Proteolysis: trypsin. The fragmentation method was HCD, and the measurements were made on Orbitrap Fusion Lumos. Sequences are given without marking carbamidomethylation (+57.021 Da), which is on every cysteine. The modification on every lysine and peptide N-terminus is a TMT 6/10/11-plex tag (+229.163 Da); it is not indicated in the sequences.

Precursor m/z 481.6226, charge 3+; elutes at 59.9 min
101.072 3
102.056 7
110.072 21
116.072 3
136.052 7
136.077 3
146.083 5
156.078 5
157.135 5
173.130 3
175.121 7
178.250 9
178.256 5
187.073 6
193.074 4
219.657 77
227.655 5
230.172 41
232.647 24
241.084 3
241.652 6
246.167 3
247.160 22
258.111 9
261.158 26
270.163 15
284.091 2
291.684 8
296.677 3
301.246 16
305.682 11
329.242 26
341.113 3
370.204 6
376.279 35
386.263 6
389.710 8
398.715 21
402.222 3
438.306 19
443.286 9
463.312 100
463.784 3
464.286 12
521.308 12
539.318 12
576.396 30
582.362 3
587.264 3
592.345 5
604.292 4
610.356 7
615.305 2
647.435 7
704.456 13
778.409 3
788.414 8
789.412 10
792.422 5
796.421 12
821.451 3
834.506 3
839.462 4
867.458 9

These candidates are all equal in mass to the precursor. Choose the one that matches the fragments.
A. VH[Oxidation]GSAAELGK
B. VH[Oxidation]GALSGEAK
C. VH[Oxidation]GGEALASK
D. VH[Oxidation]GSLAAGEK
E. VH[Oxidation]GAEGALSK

Answer E: VH[Oxidation]GAEGALSK. Number of matched b and y ions: 5 for A, 7 for B, 9 for C, 5 for D and 15 for E.

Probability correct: 90%
Explained peaks: 102.06: immonium E; 110.07: immonium H; 187.07: internal-EG; 230.17: whole tag; 232.65: b2-H2O^2+; 241.65: b2^2+; 258.11: internal-GAE; 261.16: b3-H2O^2+; 270.16: b3^2+; 296.68: b4-H2O^2+; 301.25: a1; 305.68: b4^2+; 329.24: b1; 370.20: b5^2+; 376.28: y1; 389.71: b6-H2O^2+; 398.72: b6^2+; 463.31: y2; 464.29: b2-H2O; 521.31: b3-H2O; 539.32: b3; 576.40: y3; 582.36: a4; 592.35: b4-H2O; 610.36: b4; 647.44: y4; 704.46: y5; 778.41: b6-H2O; 796.42: b6; 839.46: a7; 867.46: b7